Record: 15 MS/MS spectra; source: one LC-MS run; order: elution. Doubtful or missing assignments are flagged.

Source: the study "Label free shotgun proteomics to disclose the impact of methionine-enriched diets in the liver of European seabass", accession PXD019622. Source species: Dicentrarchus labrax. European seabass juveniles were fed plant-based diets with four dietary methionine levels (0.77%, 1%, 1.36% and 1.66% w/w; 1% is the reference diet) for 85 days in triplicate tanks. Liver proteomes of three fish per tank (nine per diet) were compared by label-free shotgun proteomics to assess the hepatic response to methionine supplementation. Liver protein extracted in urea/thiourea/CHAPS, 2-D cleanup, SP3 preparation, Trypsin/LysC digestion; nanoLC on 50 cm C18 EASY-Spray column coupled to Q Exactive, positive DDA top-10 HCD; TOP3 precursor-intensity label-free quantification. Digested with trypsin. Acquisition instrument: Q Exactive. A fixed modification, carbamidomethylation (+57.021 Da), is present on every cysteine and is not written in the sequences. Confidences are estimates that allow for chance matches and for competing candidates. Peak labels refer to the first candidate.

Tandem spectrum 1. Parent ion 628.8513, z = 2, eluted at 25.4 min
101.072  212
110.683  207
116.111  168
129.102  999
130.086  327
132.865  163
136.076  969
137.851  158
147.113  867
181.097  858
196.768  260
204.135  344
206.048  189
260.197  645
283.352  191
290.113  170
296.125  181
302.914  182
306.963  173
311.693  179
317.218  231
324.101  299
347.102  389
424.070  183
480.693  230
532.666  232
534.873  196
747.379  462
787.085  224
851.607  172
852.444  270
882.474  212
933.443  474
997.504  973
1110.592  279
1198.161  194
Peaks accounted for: no assignments
Leading candidate: no confident match

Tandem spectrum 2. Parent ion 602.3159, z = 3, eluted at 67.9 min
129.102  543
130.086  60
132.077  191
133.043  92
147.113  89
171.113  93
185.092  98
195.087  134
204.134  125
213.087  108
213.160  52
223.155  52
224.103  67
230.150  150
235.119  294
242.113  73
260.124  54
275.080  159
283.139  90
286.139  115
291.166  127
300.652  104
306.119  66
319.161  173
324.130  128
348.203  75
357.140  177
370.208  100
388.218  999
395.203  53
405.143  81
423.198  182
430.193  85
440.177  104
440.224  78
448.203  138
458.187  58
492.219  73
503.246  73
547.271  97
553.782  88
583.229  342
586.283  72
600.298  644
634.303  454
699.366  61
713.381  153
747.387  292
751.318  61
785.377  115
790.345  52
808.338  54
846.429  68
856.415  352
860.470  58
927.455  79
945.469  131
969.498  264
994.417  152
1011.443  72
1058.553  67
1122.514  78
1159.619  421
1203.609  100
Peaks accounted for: no assignments
Leading candidate: no reliable match

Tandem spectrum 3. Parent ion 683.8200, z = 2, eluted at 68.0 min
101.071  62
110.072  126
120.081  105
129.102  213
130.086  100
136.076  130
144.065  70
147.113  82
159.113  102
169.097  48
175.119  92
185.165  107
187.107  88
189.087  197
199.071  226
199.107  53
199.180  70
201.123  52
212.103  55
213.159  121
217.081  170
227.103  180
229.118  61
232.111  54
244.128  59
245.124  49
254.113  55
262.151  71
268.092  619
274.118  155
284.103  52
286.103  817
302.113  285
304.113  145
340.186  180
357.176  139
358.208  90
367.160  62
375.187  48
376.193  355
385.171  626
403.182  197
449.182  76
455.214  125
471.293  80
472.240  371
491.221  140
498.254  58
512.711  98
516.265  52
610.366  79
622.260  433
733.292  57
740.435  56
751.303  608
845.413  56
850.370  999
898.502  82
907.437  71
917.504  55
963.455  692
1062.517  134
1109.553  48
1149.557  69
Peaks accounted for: internal-SV-28 (159.113), internal-SV-18 (169.097), y1 (175.119), internal-VI-28 (185.165), internal-SV (187.107), a2 (189.087), b2-18 (199.071), internal-VE-28 (201.123), internal-VI (213.159), b2 (217.081), internal-VE (229.118), y2-17 (245.124), y2 (262.151), b3-18 (286.103), b3 (304.113), a4 (375.187), y3 (376.193), b4-18 (385.171), b4 (403.182), y4 (491.221), b5-18 (498.254), b5 (516.265), y5 (622.260), y6-18 (733.292), y6 (751.303), y7 (850.370), y8 (963.455), y9 (1062.517), y10 (1149.557)
Leading candidate: DTSVIVEMDNSR via the M+1 peak
Estimated confidence: probable, 90%
Formula: C54H92N16O23S

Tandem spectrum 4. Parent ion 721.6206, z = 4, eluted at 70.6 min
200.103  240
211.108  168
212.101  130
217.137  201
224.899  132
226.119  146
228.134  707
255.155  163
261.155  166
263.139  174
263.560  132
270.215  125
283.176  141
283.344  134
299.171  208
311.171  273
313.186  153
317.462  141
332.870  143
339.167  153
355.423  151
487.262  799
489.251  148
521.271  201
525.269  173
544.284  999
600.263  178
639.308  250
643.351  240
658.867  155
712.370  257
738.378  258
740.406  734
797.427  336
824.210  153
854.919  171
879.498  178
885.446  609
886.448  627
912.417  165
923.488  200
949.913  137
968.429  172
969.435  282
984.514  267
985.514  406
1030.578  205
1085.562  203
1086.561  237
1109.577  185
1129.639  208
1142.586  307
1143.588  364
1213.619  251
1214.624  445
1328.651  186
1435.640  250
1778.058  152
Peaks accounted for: no assignments
Leading candidate: unidentified

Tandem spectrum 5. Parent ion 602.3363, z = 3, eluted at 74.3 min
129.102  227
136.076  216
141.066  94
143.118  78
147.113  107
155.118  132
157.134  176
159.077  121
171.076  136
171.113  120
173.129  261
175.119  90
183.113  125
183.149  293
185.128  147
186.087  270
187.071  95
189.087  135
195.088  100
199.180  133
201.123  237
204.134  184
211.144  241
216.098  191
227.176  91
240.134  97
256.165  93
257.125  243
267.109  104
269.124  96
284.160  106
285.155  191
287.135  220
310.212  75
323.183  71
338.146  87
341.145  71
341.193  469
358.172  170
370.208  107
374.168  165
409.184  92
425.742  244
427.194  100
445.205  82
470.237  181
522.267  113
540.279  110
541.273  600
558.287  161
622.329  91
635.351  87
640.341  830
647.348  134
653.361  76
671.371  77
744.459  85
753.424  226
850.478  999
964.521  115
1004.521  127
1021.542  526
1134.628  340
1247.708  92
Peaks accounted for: no assignments
Leading candidate: no peptide assigned

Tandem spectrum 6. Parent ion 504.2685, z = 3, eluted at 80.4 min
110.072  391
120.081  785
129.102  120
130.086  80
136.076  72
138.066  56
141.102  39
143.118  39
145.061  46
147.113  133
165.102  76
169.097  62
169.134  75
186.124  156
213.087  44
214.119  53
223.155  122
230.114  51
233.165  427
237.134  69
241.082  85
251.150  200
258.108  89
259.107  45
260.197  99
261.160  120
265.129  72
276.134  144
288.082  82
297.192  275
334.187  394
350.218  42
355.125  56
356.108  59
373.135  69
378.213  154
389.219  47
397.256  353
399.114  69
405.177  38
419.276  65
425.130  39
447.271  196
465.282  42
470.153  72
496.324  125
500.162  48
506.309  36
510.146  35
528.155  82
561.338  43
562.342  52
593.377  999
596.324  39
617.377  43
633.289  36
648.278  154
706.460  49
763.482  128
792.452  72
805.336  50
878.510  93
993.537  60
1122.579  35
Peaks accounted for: no assignments
Leading candidate: no peptide assigned

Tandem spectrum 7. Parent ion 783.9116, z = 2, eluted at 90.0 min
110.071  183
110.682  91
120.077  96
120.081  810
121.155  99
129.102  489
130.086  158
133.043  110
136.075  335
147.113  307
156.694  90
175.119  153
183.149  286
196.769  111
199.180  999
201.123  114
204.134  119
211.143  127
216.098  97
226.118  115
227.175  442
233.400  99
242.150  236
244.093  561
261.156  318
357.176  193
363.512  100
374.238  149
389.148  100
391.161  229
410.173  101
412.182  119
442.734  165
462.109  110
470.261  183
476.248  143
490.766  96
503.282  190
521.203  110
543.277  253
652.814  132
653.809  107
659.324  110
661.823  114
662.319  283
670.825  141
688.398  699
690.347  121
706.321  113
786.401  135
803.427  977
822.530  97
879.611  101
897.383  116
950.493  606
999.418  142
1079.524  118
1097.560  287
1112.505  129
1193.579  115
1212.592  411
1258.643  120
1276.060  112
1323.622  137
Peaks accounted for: imm. H (110.071), y1-18 (129.102), y1-17 (130.086), y1 (147.113), b2 (201.123), y2 (261.156), y3 (374.238), b8 (950.493), b10 (1193.579)
Leading candidate: SLNWGHRVQDLNK
Estimated confidence: possible, 45%

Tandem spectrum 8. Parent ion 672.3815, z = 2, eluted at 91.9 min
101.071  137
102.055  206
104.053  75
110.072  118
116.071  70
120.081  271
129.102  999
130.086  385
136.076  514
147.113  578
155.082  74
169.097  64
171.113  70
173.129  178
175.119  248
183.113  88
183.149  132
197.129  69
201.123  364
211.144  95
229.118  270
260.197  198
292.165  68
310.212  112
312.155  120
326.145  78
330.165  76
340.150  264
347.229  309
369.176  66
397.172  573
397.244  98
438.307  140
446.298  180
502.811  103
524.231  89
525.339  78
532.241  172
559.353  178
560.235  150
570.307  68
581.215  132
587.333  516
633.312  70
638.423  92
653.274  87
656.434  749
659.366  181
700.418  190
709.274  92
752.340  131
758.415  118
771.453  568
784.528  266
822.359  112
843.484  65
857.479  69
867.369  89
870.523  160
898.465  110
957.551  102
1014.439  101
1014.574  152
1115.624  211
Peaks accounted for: no assignments
Leading candidate: not identified

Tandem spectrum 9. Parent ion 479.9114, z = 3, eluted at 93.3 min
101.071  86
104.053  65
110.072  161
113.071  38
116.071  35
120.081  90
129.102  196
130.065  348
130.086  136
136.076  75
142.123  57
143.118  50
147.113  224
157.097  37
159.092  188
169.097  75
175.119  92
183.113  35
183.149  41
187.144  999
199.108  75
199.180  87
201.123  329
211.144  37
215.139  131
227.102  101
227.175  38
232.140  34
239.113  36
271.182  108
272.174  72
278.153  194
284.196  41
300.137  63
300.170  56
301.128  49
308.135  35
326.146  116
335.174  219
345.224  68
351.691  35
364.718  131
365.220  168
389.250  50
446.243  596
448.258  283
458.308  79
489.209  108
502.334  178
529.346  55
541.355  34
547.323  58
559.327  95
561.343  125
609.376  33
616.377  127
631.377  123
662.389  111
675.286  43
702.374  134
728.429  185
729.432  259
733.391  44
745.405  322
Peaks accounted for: no assignments
Leading candidate: unassigned

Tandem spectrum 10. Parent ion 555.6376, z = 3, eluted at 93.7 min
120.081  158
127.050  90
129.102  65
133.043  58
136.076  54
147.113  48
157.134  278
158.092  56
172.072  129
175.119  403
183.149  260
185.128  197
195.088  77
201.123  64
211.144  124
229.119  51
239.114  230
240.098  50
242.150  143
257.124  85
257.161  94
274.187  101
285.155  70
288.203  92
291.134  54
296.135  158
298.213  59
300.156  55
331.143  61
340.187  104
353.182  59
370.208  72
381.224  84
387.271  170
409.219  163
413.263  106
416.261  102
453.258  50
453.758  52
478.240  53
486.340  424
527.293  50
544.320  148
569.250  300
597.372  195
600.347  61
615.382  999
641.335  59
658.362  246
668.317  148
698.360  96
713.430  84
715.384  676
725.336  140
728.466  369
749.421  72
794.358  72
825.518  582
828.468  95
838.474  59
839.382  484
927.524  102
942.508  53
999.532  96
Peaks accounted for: no assignments
Leading candidate: unassigned

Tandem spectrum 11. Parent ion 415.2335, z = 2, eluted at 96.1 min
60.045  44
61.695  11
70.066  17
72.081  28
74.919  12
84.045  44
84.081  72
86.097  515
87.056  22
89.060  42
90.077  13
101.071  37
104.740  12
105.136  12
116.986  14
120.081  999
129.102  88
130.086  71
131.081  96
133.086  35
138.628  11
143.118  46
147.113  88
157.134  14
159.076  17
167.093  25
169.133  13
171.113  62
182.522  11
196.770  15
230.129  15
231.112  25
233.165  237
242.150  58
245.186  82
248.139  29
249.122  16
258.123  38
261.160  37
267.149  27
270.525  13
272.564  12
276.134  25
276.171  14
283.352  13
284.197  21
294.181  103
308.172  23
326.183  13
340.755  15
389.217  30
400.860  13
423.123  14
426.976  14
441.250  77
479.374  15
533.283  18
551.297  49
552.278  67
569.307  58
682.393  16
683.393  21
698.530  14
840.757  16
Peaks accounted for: no assignments
Leading candidate: unknown

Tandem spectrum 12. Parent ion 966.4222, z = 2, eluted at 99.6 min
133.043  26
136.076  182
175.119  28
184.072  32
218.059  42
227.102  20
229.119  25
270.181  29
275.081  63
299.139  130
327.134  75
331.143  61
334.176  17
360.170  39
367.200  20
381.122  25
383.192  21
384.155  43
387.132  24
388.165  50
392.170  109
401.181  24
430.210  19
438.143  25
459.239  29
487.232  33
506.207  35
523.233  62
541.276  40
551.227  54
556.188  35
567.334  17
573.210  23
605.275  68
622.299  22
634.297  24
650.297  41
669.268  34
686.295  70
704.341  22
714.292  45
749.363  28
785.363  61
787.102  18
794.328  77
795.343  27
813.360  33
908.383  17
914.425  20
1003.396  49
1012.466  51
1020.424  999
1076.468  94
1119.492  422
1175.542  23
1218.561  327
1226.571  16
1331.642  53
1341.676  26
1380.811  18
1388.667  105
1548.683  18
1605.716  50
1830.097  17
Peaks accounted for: no assignments
Leading candidate: unknown

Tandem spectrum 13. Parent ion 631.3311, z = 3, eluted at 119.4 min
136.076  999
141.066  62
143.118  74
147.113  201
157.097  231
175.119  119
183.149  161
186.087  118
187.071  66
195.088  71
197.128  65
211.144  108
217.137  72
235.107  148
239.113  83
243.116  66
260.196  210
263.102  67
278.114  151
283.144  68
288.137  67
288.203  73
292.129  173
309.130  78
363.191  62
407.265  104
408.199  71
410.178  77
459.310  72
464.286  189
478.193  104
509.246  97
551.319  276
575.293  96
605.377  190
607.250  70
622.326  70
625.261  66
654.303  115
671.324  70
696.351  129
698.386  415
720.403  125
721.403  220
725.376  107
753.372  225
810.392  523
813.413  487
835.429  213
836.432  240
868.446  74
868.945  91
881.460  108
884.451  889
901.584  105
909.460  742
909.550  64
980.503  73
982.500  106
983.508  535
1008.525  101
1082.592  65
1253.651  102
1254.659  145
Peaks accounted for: no assignments
Leading candidate: unidentified
Several fragments fit a peptide of similar m/z: GGYFDDFGIIR/2 at m/z 630.31, with y1 (175.119), b3 (278.114), y2 (288.203), y5 (605.377), y6 (720.403), y7 (835.429), y8 (982.500)

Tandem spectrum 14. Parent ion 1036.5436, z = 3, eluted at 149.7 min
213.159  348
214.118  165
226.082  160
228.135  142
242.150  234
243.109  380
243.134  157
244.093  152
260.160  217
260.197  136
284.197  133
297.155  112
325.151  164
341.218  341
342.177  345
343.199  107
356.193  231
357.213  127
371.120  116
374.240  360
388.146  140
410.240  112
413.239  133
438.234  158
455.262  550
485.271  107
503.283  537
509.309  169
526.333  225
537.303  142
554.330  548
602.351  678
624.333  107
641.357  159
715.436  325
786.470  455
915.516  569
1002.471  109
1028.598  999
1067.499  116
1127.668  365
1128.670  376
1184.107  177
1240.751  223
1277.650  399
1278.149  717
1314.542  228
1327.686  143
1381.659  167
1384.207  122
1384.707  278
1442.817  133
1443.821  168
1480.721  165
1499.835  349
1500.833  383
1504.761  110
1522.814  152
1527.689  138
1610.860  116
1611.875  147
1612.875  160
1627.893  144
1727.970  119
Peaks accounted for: no assignments
Leading candidate: not identified

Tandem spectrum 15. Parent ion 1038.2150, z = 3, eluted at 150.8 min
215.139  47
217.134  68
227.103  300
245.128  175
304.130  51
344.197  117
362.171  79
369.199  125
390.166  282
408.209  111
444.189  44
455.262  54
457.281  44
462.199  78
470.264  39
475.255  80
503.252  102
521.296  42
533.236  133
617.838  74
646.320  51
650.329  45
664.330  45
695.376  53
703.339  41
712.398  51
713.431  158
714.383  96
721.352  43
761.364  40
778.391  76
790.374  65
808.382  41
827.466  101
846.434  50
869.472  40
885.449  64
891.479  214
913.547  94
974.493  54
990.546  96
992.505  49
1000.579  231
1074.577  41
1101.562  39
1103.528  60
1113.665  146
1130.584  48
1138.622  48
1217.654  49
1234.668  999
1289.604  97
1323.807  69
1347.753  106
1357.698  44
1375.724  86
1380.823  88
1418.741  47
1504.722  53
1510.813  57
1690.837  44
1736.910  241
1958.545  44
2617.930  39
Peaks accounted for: no assignments
Leading candidate: no peptide assigned